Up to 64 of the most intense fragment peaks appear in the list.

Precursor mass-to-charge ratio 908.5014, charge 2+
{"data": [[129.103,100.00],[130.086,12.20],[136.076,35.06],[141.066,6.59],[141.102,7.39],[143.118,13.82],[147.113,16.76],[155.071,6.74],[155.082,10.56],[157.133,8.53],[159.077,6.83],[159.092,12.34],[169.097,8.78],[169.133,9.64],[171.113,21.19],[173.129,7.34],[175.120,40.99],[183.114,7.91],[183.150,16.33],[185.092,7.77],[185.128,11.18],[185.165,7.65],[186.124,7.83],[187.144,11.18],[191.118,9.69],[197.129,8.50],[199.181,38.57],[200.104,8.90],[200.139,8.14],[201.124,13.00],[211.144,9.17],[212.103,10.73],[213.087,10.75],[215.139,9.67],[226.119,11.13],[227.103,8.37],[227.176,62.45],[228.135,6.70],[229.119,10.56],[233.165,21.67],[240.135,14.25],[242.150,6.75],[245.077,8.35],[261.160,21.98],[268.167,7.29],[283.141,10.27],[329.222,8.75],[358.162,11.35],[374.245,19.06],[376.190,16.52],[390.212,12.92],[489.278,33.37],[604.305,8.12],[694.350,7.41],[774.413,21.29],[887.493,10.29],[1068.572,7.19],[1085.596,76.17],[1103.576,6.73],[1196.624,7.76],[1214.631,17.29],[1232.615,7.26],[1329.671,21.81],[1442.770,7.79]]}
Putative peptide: ILFLDEPTLGLDVQSR
Conf.: 99%
Monoisotopic mass: 1814.9778 Da
Precursor error: +5.7 ppm
Matched intensity: 41%
Cleavages seen: 11 of 15
Protein match: Daunorubicin/doxorubicin resistance ATP-binding protein DrrA (drrA, A0A0K2G7I3)
Taxon: Nitrospira moscoviensis
Stretches of unproven order: P7-T8, G10-L11, Q14-S15
Peaks accounted for: 175.120 y1 | 199.181 a2 | 227.176 b2 | 358.162 internal LDE | 374.245 b3 | 376.190 internal FLD | 390.212 y3 | 489.278 y4 | 604.305 y5 | 774.413 y7 | 887.493 y8 | 1068.572 y10-NH3 | 1085.596 y10 | 1196.624 y11-H2O | 1214.631 y11 | 1329.671 y12 | 1442.770 y13

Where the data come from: Sample: Nitrospira moscoviensis. Recorded for this sample: strain: M-1; genome: NZ_CP011801.1; material: cells; medium: NOB mineral salts medium with nitrite; setting: membrane bioreactor, steady state; extract: membrane protein fraction (DDM solubilised). The enzyme used for digestion was trypsin. Acquisition instrument: Q Exactive.